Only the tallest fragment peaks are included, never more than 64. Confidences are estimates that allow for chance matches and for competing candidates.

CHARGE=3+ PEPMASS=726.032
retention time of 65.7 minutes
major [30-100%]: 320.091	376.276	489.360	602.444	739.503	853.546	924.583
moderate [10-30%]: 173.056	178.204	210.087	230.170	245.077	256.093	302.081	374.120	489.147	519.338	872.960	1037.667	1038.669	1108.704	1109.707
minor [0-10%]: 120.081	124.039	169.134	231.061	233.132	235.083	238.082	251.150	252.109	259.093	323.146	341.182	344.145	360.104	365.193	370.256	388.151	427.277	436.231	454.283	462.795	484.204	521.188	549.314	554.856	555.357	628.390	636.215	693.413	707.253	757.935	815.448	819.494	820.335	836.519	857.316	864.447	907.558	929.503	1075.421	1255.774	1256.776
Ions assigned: 376.28 y1, 489.36 y2, 602.44 y3, 739.50 y4, 370.26 y4++, 853.55 y5, 427.28 y5++, 924.58 y6, 462.80 y6++, 1037.67 y7, 519.34 y7++, 1108.70 y8, 554.86 y8++, 1255.77 y9, 628.39 y9++, 173.06 b2, 320.09 b3, 836.52 y5-NH3, 907.56 y6-NH3, 454.28 y6-NH3++, 256.09 b3-CH4SO, 302.08 b3-H2O, 484.20 b5-CH4SO, 857.32 b8-CH4SO, 1075.42 b10-CH4SO, 231.06 int. DD, 245.08 int. DE, 251.15 int. HL, 252.11 int. NH, 259.09 int. EE, 323.15 int. ANH, 344.15 int. LDD, 360.10 int. DDE, 365.19 int. NHL, 374.12 int. DEE, 436.23 int. LANH, 489.15 int. DDEE, 521.19 int. DEEF, 120.08 Imm-F, 230.17 cleaved tag, 555.36 y8++ 13C, 1038.67 y7 13C, 1109.71 y8 13C, 1256.78 y9 13C
Leading candidate: DGM(ox)LDDEEFALANHLIK(tmt)
Confidence: 0.99
Calculated mass: 2175.0721 Da | Intensity explained: 85% | Backbone bonds with an ion: 11 of 16 | Protein: EH domain-containing protein 3 (Ehd3, Q9QXY6) | Location: 493-509 | Order taken from the database: D1-G2, L4-E8

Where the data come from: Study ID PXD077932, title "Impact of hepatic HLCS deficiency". The sample was taken from Mus musculus. Experimental condition: run type: fraction series; material: liver; genotype: Hlcs floxed; time: 24 h fasted; tmt mix: eGFP-injected control and iCre-injected Hlcs liver knockout; fraction: 19. The digest was prepared with trypsin. Mass spectrometer: Orbitrap Fusion Lumos. Fragmentation method: HCD.